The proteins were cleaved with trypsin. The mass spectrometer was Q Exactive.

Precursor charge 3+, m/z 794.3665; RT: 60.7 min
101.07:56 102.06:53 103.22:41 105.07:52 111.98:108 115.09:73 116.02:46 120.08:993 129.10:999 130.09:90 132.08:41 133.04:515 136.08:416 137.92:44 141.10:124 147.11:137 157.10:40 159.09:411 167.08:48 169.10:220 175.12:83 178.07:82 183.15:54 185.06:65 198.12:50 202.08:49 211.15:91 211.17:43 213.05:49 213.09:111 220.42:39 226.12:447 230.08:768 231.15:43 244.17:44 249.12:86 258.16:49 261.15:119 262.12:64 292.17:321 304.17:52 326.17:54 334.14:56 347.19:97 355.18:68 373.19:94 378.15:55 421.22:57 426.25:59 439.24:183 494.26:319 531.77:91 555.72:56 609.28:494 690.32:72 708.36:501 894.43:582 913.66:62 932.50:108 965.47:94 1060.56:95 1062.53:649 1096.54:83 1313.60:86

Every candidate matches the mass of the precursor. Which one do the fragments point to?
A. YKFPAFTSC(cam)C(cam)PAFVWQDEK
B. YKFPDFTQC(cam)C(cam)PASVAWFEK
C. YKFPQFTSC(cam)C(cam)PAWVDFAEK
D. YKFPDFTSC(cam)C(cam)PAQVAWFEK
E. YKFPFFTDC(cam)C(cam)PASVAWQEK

C, YKFPQFTSC(cam)C(cam)PAWVDFAEK. The matched b and y ions number 4 for A, 3 for B, 11 for C, 3 for D and 3 for E.

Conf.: 99%
Labelled peaks: y1 147.11; y3 347.19; y4 494.26; y5 609.28; y6 708.36; y7 894.43; y8 965.47; y9 1062.53; y9^2 531.77; b2 292.17; b3 439.24; y1-H2O 129.10; y1-NH3 130.09; b3-H2O 421.22; internal-PA-CO 141.10; internal-PA 169.10; internal-PQ-CO 198.12; internal-PQ 226.12; internal-FT 249.12; internal-DFA 334.14; internal-PAW 355.18; internal-FPQ 373.19; imm. Q 101.07; imm. E 102.06; imm. F 120.08; imm. C(cam) 133.04; imm. Y 136.08; imm. W 159.09